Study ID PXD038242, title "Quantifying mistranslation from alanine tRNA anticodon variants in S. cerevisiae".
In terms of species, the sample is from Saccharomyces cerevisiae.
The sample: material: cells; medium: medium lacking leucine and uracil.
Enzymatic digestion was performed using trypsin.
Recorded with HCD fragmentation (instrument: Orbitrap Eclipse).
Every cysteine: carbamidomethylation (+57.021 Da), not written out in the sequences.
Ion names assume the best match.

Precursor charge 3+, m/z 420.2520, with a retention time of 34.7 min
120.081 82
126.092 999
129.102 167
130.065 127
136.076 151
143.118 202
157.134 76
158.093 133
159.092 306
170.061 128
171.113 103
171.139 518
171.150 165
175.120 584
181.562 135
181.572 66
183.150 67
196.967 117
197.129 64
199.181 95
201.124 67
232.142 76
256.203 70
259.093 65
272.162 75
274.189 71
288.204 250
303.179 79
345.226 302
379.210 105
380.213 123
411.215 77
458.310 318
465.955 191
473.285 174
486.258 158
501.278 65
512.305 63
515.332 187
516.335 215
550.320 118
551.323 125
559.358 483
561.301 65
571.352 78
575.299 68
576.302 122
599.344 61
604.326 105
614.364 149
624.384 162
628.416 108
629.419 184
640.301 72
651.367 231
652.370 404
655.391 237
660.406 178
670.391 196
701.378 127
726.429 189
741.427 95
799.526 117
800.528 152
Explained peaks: 175.120: y1+, 288.204: y2+, 458.310: y3+, 559.358: y4+, 660.406: y5+, 486.258: b4+, 599.344: b5+, 158.093: y1-NH3+, 571.352: a5+, 126.092: imm K(ac)-NH3, 143.118: imm K(ac)
Candidate: KVEELTTK[Acetyl]LR (prob. 99%)
Mods: acetylation on K8; Elemental formula: C55H99N15O18; Calculated mass: 1257.7293 Da; Mass error: +3.9 ppm; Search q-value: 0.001; From protein: ATP-dependent RNA helicase eIF4A (TIF1, P10081); Position in protein: 272-281; Species: Saccharomyces cerevisiae; Neutral mass: 1257.734 Da; Order not fixed by the main ion series: K1-E4